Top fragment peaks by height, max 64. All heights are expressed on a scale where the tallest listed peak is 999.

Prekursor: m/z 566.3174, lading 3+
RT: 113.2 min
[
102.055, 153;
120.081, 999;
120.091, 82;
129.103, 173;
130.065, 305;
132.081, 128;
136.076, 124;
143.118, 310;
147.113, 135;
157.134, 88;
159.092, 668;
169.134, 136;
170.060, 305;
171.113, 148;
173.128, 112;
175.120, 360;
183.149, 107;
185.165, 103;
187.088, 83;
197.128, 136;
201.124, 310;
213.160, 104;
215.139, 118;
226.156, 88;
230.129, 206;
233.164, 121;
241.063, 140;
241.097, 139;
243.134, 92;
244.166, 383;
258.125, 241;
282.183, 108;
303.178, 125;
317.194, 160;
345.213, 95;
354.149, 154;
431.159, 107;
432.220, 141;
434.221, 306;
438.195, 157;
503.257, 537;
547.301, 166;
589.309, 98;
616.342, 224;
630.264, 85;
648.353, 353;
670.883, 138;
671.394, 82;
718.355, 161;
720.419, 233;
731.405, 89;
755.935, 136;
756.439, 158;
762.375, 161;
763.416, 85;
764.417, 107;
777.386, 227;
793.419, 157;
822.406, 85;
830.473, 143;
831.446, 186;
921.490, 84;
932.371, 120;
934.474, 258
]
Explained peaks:
- 147.11: y1
- 244.17: y2
- 345.21: y3
- 670.88: y12(2+)
- 720.42: y13(2+)
- 755.94: y14(2+)
- 258.13: b2
- 129.10: y1-H2O
- 226.16: y2-H2O
- 230.13: a2
- 102.06: imm E
- 159.09: imm W
- 756.44: y14(2+) 13C
Putative peptide: WAVDLNRIEAAITPK
Certainty: 90%
Mass error: -0.3 ppm
Intensity explained: 23%
Bond coverage: 6 of 14
Order taken from the database: D4-I12
Probable second peptide in the scan: M(+15.99)PDAPTWDFIADAAR, charge 3, m/z 564.93; its peaks: y1 175.12, y3 317.19, b4 431.16, y4 432.22, y5 503.26, y6 616.34, y7 763.42

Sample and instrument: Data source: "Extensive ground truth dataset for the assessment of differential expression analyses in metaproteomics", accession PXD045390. The protease here was trypsin. The mass spectrometer used was Orbitrap Exploris 480, with HCD as the fragmentation method.